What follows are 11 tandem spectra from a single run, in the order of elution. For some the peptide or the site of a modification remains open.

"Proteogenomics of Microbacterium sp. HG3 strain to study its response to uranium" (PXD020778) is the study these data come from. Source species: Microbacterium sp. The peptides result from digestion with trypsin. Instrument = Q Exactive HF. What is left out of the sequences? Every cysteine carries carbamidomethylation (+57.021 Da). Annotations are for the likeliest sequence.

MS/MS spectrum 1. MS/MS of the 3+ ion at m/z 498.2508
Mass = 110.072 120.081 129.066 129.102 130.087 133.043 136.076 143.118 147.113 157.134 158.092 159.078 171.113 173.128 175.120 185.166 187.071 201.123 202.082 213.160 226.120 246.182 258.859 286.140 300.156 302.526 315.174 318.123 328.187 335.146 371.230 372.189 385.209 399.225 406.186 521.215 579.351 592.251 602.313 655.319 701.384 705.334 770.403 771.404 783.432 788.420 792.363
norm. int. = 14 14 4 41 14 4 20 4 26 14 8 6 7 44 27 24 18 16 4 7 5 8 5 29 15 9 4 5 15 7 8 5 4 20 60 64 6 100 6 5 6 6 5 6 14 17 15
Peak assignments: 133.043: immonium C(cam), 158.092: y1-NH3, 159.078: internal EG-CO, 173.128: internal SI-CO, 175.120: y1, 187.071: internal EG, 201.123: internal SI, 286.140: b3-NH3, 300.156: internal IEG, 318.123: y2-NH3, 335.146: y2, 371.230: internal KIE, 399.225: b4-NH3, 406.186: y3, 521.215: y4, 592.251: y5, 602.313: b6, 701.384: b7, 705.334: y6, 770.403: b8-H2O, 788.420: b8, 792.363: y7
Peptide: SSKIEGVSIADACR - 0.99
Elemental formula: C60H105N19O23S; Calculated monoisotopic mass: 1491.7351 Da; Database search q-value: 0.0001

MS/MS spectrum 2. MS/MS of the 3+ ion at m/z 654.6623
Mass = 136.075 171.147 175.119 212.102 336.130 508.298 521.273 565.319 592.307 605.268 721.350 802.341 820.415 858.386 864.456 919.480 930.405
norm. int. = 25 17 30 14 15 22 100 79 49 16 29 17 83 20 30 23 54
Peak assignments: 136.075: immonium Y, 212.102: internal PN, 336.130: b3-H2O, 521.273: y4, 592.307: y5, 721.350: y6, 802.341: b7, 820.415: y7, 864.456: y15-H2O²⁺, 919.480: y8, 930.405: b8
Peptide: ESHPHDVQIVVEAPNYK - 0.90
Elemental formula: C87H132N24O28; Calculated monoisotopic mass: 1960.9643 Da; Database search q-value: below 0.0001

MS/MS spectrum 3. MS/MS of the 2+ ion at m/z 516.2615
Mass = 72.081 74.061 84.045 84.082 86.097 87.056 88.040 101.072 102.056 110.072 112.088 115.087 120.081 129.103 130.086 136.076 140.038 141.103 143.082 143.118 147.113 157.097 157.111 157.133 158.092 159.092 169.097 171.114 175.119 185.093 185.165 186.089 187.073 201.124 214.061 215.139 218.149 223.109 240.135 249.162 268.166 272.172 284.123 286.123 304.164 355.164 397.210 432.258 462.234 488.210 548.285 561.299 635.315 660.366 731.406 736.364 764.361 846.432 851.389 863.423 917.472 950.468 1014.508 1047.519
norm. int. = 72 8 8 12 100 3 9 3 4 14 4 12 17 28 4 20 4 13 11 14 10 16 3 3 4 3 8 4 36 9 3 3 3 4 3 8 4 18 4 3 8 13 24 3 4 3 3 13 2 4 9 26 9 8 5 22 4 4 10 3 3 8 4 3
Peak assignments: 74.061: immonium T, 84.045: a1, 84.082: immonium K-NH3, 86.097: immonium L/I, 101.072: immonium Q, 129.103: y1-H2O, 130.086: y1-NH3, 147.113: y1, 159.092: immonium W, 201.124: y2-NH3, 218.149: y2, 268.166: a3, 397.210: b4, 548.285: y5, 635.315: y6, 736.364: y7
Peptide: (-17.03)-QAITSSGWAK - 0.99
Elemental formula: C46H70N12O15; Calculated monoisotopic mass: 1030.5084 Da; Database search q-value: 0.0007

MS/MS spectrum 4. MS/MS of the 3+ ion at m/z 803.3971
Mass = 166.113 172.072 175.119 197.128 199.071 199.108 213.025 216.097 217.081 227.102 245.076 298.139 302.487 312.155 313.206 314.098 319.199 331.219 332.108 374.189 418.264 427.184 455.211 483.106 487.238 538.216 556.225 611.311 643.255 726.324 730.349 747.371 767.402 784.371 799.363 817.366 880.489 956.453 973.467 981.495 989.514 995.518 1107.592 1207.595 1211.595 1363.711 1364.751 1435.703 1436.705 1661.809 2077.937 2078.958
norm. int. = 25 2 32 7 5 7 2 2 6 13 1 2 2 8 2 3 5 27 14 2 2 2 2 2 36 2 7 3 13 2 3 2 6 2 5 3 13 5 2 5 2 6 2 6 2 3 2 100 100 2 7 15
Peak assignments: 166.113: y2²⁺, 175.119: y1, 197.128: a2, 199.071: internal SE-H2O, 199.108: internal PE-CO, 217.081: internal SE, 227.102: internal PE, 245.076: internal ED, 298.139: internal PEA, 312.155: b3, 313.206: y2-H2O, 314.098: internal SED-H2O, 331.219: y2, 332.108: internal SED, 374.189: y6²⁺, 427.184: internal PEAE, 455.211: internal PEID, 487.238: y8²⁺, 538.216: b5-H2O, 556.225: b5, 643.255: internal PEAETD, 726.324: b7, 730.349: y6-NH3, 747.371: y6, 973.467: y8, 981.495: b9, 1207.595: b11, 1435.703: b13, 1436.705: b13+i, 1661.809: b15, 2077.937: b19
Peptide: (-17.03)-QISEDLGVRPEIDPEAETDRR - 0.90
Elemental formula: C100H162N30O39; Calculated monoisotopic mass: 2407.1615 Da; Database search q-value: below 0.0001

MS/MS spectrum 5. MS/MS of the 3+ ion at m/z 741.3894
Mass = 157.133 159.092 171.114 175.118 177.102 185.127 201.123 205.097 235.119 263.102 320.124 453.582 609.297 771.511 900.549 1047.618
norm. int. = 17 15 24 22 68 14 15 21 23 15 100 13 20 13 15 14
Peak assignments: 157.133: internal AL-CO, 171.114: internal VA, 175.118: y1, 177.102: a2, 185.127: internal AL, 205.097: b2, 235.119: internal PH, 263.102: internal FD, 320.124: b3, 771.511: y7, 900.549: y8, 1047.618: y9
Peptide: GFDLFPHSHHFEVVALLTR - 0.90
Elemental formula: C105H152N28O26; Calculated monoisotopic mass: 2221.1433 Da; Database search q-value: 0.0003

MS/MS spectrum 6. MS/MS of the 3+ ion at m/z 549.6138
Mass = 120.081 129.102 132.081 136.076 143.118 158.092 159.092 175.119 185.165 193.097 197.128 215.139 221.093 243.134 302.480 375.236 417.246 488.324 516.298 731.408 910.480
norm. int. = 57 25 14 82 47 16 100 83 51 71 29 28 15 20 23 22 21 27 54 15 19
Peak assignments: 158.092: y1-NH3, 159.092: immonium W, 175.119: y1, 215.139: a2, 243.134: b2, 375.236: y3, 488.324: y4, 731.408: y6
Peptide: ELEWMVQNELVTR - 0.90
Elemental formula: C72H115N19O23S; Calculated monoisotopic mass: 1645.8134 Da; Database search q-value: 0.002

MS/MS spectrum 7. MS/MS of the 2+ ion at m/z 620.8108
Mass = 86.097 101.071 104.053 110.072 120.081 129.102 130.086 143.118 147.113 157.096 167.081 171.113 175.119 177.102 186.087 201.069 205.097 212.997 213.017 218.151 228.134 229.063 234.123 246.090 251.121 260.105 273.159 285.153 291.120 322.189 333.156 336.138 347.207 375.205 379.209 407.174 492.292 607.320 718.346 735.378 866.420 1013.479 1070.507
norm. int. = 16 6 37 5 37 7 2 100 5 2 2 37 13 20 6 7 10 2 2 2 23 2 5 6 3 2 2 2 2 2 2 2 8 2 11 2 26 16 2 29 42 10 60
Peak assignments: 86.097: immonium L/I, 101.071: immonium Q, 104.053: immonium M, 120.081: immonium F, 129.102: internal VG-CO, 143.118: a2, 157.096: internal VG, 171.113: b2, 175.119: y1, 177.102: internal GF-CO, 205.097: internal GF, 228.134: b3, 260.105: internal MQ, 322.189: y2, 336.138: internal GFM, 347.207: a4, 375.205: b4, 379.209: y3, 407.174: internal FMQ, 492.292: y4, 607.320: y5, 718.346: y6-NH3, 735.378: y6, 866.420: y7, 1013.479: y8, 1070.507: y9
Peptide: AVGFMQDLGFR - 0.99
Elemental formula: C56H85N15O15S; Calculated monoisotopic mass: 1239.6070 Da; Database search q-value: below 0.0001

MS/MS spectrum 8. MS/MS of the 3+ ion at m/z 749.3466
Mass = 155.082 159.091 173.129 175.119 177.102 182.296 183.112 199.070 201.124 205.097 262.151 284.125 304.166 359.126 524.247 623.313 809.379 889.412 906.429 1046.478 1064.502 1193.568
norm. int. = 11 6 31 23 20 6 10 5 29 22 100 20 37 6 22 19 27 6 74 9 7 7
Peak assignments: 155.082: internal PG, 173.129: a2, 175.119: y1, 177.102: internal FG-CO, 183.112: b2-H2O, 201.124: b2, 205.097: internal FG, 262.151: y2, 284.125: internal PGE, 524.247: y4, 623.313: y5, 809.379: y7, 889.412: y8-NH3, 906.429: b9, 1064.502: y10, 1193.568: y11-H2O
Peptide: VTFGGDELSEFGTPGEVFDSR - 0.90
Elemental formula: C99H144N24O36; Calculated monoisotopic mass: 2245.0175 Da; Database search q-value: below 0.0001

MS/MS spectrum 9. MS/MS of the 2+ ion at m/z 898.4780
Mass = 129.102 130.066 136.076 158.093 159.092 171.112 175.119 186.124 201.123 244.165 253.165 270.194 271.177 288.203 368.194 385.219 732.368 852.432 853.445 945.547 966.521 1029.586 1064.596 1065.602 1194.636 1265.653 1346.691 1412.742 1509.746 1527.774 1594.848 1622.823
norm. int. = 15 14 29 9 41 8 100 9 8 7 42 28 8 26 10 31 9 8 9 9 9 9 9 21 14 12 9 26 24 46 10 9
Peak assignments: 136.076: immonium Y, 158.093: y1-NH3, 159.092: immonium W, 175.119: y1, 253.165: b2-NH3, 270.194: b2, 271.177: y2-NH3, 288.203: y2, 368.194: b3-NH3, 385.219: b3, 732.368: b6, 852.432: y6, 1064.596: y8, 1509.746: y12-NH3
Peptide: LRDFAEVLTNWYIR - 0.90
Elemental formula: C84H126N22O22; Calculated monoisotopic mass: 1794.9417 Da; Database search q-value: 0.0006

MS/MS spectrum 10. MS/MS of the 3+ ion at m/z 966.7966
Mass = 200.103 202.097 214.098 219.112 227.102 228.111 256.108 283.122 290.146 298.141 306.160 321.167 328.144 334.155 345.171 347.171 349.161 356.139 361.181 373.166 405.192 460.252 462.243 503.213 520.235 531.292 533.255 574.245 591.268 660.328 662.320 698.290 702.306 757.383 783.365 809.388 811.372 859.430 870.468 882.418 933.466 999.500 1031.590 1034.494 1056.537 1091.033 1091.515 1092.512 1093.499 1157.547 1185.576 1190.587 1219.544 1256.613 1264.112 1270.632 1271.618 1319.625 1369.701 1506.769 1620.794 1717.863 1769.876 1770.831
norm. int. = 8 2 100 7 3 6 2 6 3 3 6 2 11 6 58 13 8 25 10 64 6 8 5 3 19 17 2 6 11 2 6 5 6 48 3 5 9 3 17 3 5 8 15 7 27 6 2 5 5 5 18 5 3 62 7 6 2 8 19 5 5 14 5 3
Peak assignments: 200.103: internal AQ, 219.112: internal FA, 227.102: internal PE, 290.146: y2, 298.141: internal PEA, 306.160: internal WF-CO, 334.155: internal WF, 345.171: a2, 347.171: internal FAQ, 349.161: internal PNH, 361.181: y3, 373.166: b2, 405.192: internal WFA, 460.252: y4, 462.243: internal PNHI, 520.235: b3, 531.292: y5, 533.255: internal WFAQ, 591.268: b4, 660.328: y6, 702.306: b5-NH3, 757.383: y7, 859.430: y16²⁺, 870.468: y8, 999.500: y9, 1056.537: y10, 1185.576: y11, 1256.613: y12, 1369.701: y13, 1506.769: y14, 1620.794: y15, 1717.863: y16
Peptide: WWFAQLSDFPNHIAEGELPEAVADR - 0.99
Elemental formula: C134H188N34O39; Calculated monoisotopic mass: 2897.3773 Da; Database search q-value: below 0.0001

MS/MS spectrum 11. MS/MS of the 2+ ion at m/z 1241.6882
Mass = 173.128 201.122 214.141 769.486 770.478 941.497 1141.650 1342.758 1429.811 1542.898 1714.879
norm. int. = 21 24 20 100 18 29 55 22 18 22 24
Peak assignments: 201.122: y2-NH3, 769.486: y7, 941.497: b9, 1141.650: y11
Peptide: LVKDAADEVLSSLGVTDPLLDLAK - 0.60; else something else - 0.40